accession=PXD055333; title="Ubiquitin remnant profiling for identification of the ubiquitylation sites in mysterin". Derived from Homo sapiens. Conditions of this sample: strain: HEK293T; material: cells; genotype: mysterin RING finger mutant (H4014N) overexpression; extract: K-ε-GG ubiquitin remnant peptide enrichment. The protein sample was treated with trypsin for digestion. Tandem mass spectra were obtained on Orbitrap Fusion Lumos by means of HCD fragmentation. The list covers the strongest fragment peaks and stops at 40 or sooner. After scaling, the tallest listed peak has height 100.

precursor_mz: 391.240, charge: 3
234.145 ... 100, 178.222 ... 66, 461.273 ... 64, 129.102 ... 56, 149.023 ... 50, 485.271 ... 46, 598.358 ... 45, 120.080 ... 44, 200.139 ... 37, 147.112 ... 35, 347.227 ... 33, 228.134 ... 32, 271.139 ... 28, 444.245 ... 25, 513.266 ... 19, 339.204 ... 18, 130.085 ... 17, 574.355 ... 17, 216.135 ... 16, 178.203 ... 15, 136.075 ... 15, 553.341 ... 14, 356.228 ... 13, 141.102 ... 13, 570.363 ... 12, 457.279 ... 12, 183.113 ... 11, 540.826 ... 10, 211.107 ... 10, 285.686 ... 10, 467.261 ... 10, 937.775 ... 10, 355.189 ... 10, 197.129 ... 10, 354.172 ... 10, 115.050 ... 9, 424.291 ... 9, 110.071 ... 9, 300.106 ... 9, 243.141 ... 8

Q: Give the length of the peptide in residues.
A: A total of 9 residues.

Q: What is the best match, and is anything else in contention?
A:
1) LK[GG]ELINISK, probability 0.99

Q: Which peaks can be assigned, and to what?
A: 129.102 y1-H2O, 130.085 y1-NH3, 147.112 y1, 200.139 internal IN-CO, 216.135 y2-H2O, 228.134 internal IN, 234.145 y2, 243.141 b3++, 339.204 b2-NH3, 347.227 y3, 356.228 b2, 444.245 y4-NH3, 457.279 a3, 461.273 y4, 467.261 b3-H2O, 485.271 b3, 570.363 a4, 574.355 y5, 598.358 b4

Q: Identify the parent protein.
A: DNA-directed RNA polymerase II subunit RPB1 (POLR2A, P24928), residues 1124 to 1132.

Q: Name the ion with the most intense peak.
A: You are looking at y2 at m/z 234.145, which corresponds to the last 2 residues (SK), charge 1+.

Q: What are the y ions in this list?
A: y1, y2, y3, y4 and y5.

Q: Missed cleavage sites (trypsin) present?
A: No missed sites.